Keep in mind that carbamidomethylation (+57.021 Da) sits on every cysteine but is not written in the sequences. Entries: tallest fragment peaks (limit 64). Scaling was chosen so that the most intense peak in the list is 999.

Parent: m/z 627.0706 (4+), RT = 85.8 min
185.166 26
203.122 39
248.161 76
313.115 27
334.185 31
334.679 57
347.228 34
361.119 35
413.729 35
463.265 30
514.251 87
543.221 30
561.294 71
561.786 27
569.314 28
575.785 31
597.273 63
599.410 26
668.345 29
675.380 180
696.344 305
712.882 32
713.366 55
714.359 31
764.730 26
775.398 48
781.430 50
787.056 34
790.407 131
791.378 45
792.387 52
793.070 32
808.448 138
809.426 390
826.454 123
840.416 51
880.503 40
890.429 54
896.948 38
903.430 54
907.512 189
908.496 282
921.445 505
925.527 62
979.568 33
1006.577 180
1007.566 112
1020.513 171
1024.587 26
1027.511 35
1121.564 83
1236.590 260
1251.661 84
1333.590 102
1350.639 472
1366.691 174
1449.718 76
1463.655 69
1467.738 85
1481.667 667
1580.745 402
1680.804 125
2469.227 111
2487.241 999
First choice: QSANRGVLVVMNDTVMDGRDVTK
Confidence: confident
Chemical formula: C102H177N33O36S2 | Theoretical neutral mass: 2504.2475 Da | Precursor mass error: +2.3 ppm | Bonds covered: 15 of 22 | Observed mass: 2504.253 Da | Order taken from the database: S2-V7, G18-D20
Marked peaks: y_2 248.161, y_3 347.228, internal MND 361.119, b_8^2 413.729, b_9^2 463.265, y_10^2 561.294, b_11-H2O^2 569.314, b_6-NH3 597.273, y_6 675.380, b_7-NH3 696.344, b_7 713.366, b_22^3 787.056, y_7 790.407, y_22^3 793.070, b_8-H2O 808.448, b_8-NH3 809.426, b_8 826.454, y_15^2 840.416, y_16^2 896.948, y_8-H2O 903.430, b_9-H2O 907.512, b_9-NH3 908.496, y_8 921.445, b_9 925.527, b_10-H2O 1006.577, b_10-NH3 1007.566, y_9 1020.513, b_10 1024.587, y_10 1121.564, y_11 1236.590, b_12-H2O 1251.661, y_12-NH3 1333.590, y_12 1350.639, b_13-H2O 1366.691, y_13-H2O 1463.655, b_14-H2O 1467.738, y_13 1481.667, y_14 1580.745

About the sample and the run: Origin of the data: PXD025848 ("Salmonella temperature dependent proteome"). Material from Salmonella enterica subsp. enterica serovar Typhimurium str. 14028S was analysed. The study examines how Salmonella Typhimurium adapts its proteome to growth outside the host, combining nutrient-rich (LB) or minimal (PCN) medium with growth temperatures from 8 °C to 37 °C. Whole-cell lysates of wild-type cultures at late-log phase were analysed by label-free quantification, with three biological replicates per condition. Each lower temperature was compared with 37 °C in the same medium. Conditions of this sample: strain: 14028s (NCTC 12023); genotype: wild type; material: whole cell lysate; treatment: growth temperature 20 °C; medium: LB medium. The proteins underwent trypsin digestion. Run on Q Exactive.